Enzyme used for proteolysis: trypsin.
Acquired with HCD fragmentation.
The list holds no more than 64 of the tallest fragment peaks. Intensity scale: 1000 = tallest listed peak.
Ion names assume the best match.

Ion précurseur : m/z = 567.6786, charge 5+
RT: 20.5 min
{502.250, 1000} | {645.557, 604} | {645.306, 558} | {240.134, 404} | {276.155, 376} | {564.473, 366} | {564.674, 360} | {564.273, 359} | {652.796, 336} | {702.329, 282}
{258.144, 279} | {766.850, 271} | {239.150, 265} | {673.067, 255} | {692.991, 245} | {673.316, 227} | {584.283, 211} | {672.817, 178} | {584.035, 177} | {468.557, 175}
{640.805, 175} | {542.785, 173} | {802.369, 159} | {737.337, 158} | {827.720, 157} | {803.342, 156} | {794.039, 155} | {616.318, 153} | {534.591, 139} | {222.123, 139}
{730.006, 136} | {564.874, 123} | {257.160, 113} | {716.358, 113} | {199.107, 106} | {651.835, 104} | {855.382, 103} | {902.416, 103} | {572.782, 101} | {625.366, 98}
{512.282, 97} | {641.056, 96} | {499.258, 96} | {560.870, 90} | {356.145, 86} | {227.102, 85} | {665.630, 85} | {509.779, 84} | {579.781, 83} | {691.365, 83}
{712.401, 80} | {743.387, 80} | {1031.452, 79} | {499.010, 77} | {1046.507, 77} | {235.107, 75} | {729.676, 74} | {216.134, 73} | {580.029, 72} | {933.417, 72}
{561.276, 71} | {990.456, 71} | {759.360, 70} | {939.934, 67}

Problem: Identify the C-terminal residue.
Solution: K (lysine).

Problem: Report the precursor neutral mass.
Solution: By the relation M = (m/z − 1.00728) × 5, M is 2833.357 Da.

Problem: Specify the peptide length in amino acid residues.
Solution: Residues: 25.

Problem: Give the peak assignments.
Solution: int(PT) (199.107), int(SK) (216.134), int(PE) (227.102), b2-H2O+ (239.150), b2-NH3+ (240.134), b2+ (257.160), y2-H2O+ (258.144), y2+ (276.155), int(PEE) (356.145), y12+++ (468.557), y4+ (502.250), b5+ (512.282), b10++ (542.785), b15+++ (564.273), y10++ (572.782), b11++ (616.318), b6+ (625.366), b12++ (651.835), y11++ (652.796), y17+++ (665.630), y12++ (702.329), b7+ (712.401), b13++ (716.358), y19+++ (737.337), y13++ (766.850), y21+++ (794.039), y14++ (802.369), y22+++ (827.720), y16++ (933.417)

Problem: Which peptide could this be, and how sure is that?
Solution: KQPTGLSKEDFAEVC(cam)KREGGDPEEK - almost certain